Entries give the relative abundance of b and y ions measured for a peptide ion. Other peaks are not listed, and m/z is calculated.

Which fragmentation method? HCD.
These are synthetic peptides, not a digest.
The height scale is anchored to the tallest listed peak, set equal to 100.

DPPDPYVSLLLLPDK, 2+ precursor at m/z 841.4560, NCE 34
{147.11, 14} <y1>, {213.09, 88} <b2>, {262.14, 14} <y2>,
{310.14, 43} <b3>, {359.19, 100} <y3>, {425.17, 20} <b4>,
{472.28, 29} <y4>, {522.22, 3} <b5>, {585.36, 11} <y5>,
{629.38, 5} <y11++>, {685.28, 2} <b6>, {698.44, 11} <y6>,
{735.42, 2} <y13++>, {783.94, 16} <y14++>, {784.35, 7} <b7>,
{811.53, 6} <y7>, {871.38, 2} <b8>, {898.56, 25} <y8>,
{984.47, 5} <b9>, {997.63, 16} <y9>, {1097.55, 7} <b10>,
{1160.69, 8} <y10>, {1210.64, 6} <b11>, {1257.75, 48} <y11>,
{1323.72, 5} <b12>, {1372.77, 10} <y12>, {1469.82, 31} <y13>

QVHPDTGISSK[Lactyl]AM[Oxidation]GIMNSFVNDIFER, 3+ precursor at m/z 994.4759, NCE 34
{175.12, 27} <y1>, {226.12, 3} <y3++>, {228.13, 12} <b2>,
{304.16, 8} <y2>, {365.19, 21} <b3>, {451.23, 27} <y3>,
{564.31, 34} <y4>, {577.27, 3} <b5>, {611.81, 5} <b11++>,
{647.33, 12} <b12++>, {679.34, 14} <y5>, {720.84, 5} <b13++>,
{735.34, 8} <b7>, {749.35, 9} <b14++>, {793.38, 37} <y6>,
{805.90, 2} <b15++>, {848.43, 19} <b8>, {892.45, 39} <y7>,
{935.46, 15} <b9>, {1022.49, 23} <b10>, {1039.52, 56} <y8>,
{1126.55, 45} <y9>, {1222.61, 19} <b11>, {1240.60, 67} <y10>,
{1260.59, 6} <y22++>, {1371.64, 100} <y11>, {1440.68, 4} <b13>,
{1484.72, 10} <y12>, {1497.70, 6} <b14>, {1541.74, 27} <y13>,
{1610.78, 3} <b15>

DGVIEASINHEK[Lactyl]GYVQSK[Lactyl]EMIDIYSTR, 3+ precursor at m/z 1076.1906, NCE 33
{173.06, 15} <b2>, {175.12, 51} <y1>, {272.12, 99} <b3>,
{363.20, 43} <y3>, {385.21, 13} <b4>, {526.26, 66} <y4>,
{639.35, 100} <y5>, {754.37, 90} <y6>, {867.46, 45} <y7>,
{998.50, 77} <y8>, {1127.54, 98} <y9>, {1165.55, 23} <b11>,
{1327.66, 40} <y10>, {1365.66, 17} <b12>, {1414.69, 81} <y11>,
{1422.69, 32} <b13>, {1526.73, 24} <b26++>, {1542.75, 38} <y12>

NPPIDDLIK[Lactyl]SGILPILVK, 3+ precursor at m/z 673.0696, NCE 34
{147.11, 16} <y1>, {212.10, 11} <b2>, {246.18, 18} <y2>,
{359.27, 23} <y3>, {422.24, 6} <b4>, {472.35, 5} <y4>,
{537.27, 8} <b5>, {569.40, 100} <y5>, {652.29, 17} <b6>,
{668.36, 5} <b12++>, {682.49, 41} <y6>, {765.38, 41} <b7>,
{795.57, 12} <y7>, {852.59, 44} <y8>, {878.46, 56} <b8>,
{939.62, 73} <y9>, {1139.74, 17} <y10>

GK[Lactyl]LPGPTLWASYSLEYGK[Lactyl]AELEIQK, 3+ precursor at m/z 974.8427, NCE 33
{147.11, 23} <y1>, {258.14, 100} <b2>, {259.15, 14} <y4++>,
{275.17, 10} <y2>, {371.23, 37} <b3>, {388.26, 19} <y3>,
{517.30, 18} <y4>, {525.30, 8} <b5>, {630.38, 17} <y5>,
{759.42, 10} <y6>, {830.46, 21} <y7>, {1087.60, 28} <y9>,
{1250.66, 16} <y10>, {1379.71, 19} <y11>

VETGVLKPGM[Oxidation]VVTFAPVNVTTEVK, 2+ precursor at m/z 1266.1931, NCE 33
{147.11, 16} <y1>, {229.12, 41} <b2>, {246.18, 35} <y2>,
{330.17, 21} <b3>, {375.22, 9} <y3>, {387.19, 90} <b4>,
{476.27, 29} <y4>, {486.26, 72} <b5>, {577.32, 38} <y5>,
{599.34, 29} <b6>, {613.84, 5} <b12++>, {664.37, 7} <b13++>,
{676.39, 17} <y6>, {727.43, 11} <b7>, {773.42, 6} <b15++>,
{790.43, 29} <y7>, {824.49, 11} <b8>, {871.48, 6} <b17++>,
{967.03, 9} <y18++>, {978.04, 6} <b19++>, {986.55, 100} <y9>,
{1057.59, 46} <y10>, {1127.61, 7} <b11>, {1204.66, 22} <y11>,
{1305.70, 37} <y12>, {1404.77, 20} <y13>, {1474.80, 6} <b14>,
{1503.84, 10} <y14>, {1545.83, 27} <b15>, {1741.96, 67} <b17>,
{1804.95, 35} <y17>, {1933.05, 6} <y18>

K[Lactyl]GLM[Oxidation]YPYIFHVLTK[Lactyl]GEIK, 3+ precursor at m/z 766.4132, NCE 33
{147.11, 44} <y1>, {258.14, 74} <b2>, {260.20, 29} <y2>,
{371.23, 100} <b3>, {374.22, 15} <y6++>, {446.26, 20} <y4>,
{518.26, 25} <b4>, {548.82, 19} <y9++>, {622.36, 11} <y10++>,
{646.38, 22} <y5>, {669.83, 12} <b10++>, {678.90, 12} <y11++>,
{681.33, 31} <b5>, {747.42, 39} <y6>, {760.43, 10} <y12++>,
{778.38, 9} <b6>, {808.96, 41} <y13++>, {860.51, 70} <y7>,
{890.49, 27} <y14++>, {941.44, 22} <b7>, {959.58, 57} <y8>,
{964.01, 15} <y15++>, {1049.06, 14} <y17++>, {1054.53, 24} <b8>,
{1096.64, 47} <y9>, {1201.60, 10} <b9>, {1243.70, 48} <y10>,
{1519.85, 10} <y12>, {1616.90, 20} <y13>